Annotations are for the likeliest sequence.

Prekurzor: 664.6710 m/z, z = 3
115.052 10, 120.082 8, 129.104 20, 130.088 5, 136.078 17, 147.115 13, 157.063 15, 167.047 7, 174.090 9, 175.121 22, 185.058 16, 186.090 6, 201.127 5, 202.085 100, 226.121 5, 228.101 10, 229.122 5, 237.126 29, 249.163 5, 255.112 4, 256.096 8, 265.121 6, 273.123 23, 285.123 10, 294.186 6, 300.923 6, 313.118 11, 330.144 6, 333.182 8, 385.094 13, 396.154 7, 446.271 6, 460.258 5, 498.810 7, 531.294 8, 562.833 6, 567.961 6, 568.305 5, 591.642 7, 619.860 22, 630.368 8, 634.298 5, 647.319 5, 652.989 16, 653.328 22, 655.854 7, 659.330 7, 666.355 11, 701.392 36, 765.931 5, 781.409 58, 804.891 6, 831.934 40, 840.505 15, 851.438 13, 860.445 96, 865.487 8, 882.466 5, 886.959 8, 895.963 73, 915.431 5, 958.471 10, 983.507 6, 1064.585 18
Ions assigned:
175.121  y1 +R
174.090  y3^2 +GD
460.258  y4 +L
531.294  y5 +A
630.368  y6 +V
840.505  y8 +PI
498.810  y9^2 +R
562.833  y10^2 +Q
619.860  y11^2 +N
701.392  y12^2 +Y
781.409  y13^2 +C[+57.0215]
831.934  y14^2 +T
860.445  y15^2 +G
895.963  y16^2 +A
202.085  b2 +SN
273.123  b3 +A
330.144  b4 +G
851.438  y15-H2O^2
886.959  y16-H2O^2
185.058  b2-NH3
255.112  b3-H2O
256.096  b3-NH3
313.118  b4-NH3
186.090  internal-NA
136.078  imm(Y)
Suggested sequence: SNAGTC[+57.0215]YNQRPIVALGDR
Estimated confidence: almost certain, 99%
Other candidates: none
PTMs: carbamidomethylation on C6
Elemental formula: C82H134N28O28S
Monoisotopic mass: 1990.9643 Da
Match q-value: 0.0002
Residues whose order the peaks leave open: S1-N2, P11-I12, G16-D17

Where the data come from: Enzymatic digestion was performed using trypsin. The fragmentation method was HCD, and the measurements were made on Q Exactive HF-X.